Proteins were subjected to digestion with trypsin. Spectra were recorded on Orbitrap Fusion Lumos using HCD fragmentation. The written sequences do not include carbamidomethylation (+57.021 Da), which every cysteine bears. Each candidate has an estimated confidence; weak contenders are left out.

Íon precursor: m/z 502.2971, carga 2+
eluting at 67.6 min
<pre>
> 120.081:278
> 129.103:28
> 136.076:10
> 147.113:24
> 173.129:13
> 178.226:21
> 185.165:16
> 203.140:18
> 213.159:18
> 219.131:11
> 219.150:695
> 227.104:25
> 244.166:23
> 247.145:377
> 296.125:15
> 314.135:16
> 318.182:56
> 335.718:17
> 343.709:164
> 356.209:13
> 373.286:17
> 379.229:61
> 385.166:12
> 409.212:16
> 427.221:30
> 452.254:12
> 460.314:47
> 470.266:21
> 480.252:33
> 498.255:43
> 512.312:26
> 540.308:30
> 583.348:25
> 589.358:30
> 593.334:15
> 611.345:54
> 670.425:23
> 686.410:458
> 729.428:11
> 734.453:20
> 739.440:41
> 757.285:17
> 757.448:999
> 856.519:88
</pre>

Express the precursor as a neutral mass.
A neutral mass of 1002.580 Da follows from (m/z − 1.00728) × 2.

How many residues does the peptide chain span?
9 residues.

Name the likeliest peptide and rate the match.
FVAPESLLK (99%)

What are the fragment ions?
147.113	y1
373.286	y3
460.314	y4
589.358	y5
686.410	y6
343.709	y6^2
757.448	y7
379.229	y7^2
856.519	y8
247.145	b2
318.182	b3
129.103	y1-H2O
739.440	y7-H2O
219.150	a2
227.104	internal PE
296.125	internal PES-H2O
314.135	internal PES
427.221	internal PESL
540.308	internal PESLL
120.081	Imm-F